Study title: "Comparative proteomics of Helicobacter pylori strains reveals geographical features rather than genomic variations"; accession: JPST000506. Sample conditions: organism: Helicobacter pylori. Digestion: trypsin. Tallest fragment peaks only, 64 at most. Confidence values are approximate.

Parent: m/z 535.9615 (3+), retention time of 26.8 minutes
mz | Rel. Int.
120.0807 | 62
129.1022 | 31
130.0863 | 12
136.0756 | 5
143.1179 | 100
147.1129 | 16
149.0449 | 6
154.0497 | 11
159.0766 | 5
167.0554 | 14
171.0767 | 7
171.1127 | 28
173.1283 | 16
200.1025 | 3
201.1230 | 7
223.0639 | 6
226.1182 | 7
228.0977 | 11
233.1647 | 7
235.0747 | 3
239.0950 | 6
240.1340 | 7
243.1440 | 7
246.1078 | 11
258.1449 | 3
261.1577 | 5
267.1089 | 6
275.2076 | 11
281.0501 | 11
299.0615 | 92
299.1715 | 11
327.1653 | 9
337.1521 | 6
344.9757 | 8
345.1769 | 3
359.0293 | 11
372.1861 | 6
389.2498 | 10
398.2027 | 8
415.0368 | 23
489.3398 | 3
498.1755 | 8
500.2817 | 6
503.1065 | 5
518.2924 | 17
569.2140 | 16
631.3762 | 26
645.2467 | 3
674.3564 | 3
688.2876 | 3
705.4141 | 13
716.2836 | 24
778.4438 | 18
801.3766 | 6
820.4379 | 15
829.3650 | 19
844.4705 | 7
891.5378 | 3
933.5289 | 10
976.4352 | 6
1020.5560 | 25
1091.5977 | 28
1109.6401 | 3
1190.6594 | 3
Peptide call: GLSGTVASLDSETLKK (very strong, 99%)
Modifications: none | Chemical formula: C68H120N18O26 | Monoisotopic mass: 1604.8621 Da | Error: +0.3 ppm | Intensity explained: 38% | Backbone bonds with an ion: 11 of 15 | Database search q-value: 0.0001 | Observed mass: 1604.863 Da | Stretches of unproven order: G1-L2, G4-T5, S11-E12, T13-L14
Marked peaks:
mz,ion
129.1022,y1-H2O
130.0863,y1-NH3
143.1179,a2
147.1129,y1
171.1127,b2
228.0977,internal SGT-H2O
240.1340,b3-H2O
246.1078,internal SGT
258.1449,b3
275.2076,y2
345.1769,internal SGTV
398.2027,b5-H2O
489.3398,y4
705.4141,y6
820.4379,y7
933.5289,y8
1020.5560,y9
1091.5977,y10
1190.6594,y11
Another precursor seems to contribute: AC(cam)EHAFLFLENKK/3 at m/z 536.27, with y3 389.2498, b4 498.1755, y4 518.2924, b5 569.2140, y5 631.3762, b6 716.2836, y6 778.4438, b7 829.3650, b8 976.4352, y9 1109.6401